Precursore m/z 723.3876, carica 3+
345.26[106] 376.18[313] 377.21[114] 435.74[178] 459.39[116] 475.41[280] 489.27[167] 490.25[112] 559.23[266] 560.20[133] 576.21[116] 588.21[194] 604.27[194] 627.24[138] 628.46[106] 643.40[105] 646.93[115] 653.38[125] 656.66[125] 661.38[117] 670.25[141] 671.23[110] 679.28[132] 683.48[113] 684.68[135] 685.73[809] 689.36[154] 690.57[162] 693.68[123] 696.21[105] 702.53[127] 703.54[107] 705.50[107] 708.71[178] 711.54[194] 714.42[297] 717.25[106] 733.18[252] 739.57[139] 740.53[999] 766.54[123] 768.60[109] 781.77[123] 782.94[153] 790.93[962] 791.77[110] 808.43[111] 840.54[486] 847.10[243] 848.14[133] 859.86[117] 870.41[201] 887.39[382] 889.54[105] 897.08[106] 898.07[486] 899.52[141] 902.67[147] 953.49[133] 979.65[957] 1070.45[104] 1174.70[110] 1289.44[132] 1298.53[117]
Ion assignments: [(376.18, "y1"), (475.41, "y2"), (604.27, "y3"), (733.18, "y4"), (870.41, "y5"), (435.74, "y5 2+"), (627.24, "y9 2+"), (740.53, "y11 2+"), (790.93, "y12 2+"), (840.54, "y13 2+"), (898.07, "y14 2+"), (979.65, "y15 2+"), (685.73, "y16 3+"), (489.27, "b4"), (588.21, "b5"), (689.36, "b6"), (1298.53, "b12"), (782.94, "b14 2+"), (897.08, "b16 2+"), (377.21, "y1 13C")]
Ranking:
  LPYDVTPEQALAHEEVK[+229.1629] | 0.99
PTMs: a TMT 6/10/11-plex tag on K17; Molecular formula: C95[13C]4H155N22[15N]O31; Theoretical neutral mass: 2167.1364 Da; Error: +2.1 ppm; Bond coverage: 12 of 16; Source protein: Ras GTPase-activating-like protein IQGAP1 (IQGAP1, P46940); Location: 1112-1128; Precursor neutral mass: 2167.141 Da

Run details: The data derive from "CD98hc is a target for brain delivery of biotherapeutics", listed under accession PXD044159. This one is from Homo sapiens. The digest was prepared with trypsin. The spectra come from Orbitrap Fusion, and fragmentation was by CID. Fragment masses are of low resolution, good to about 0.5 m/z.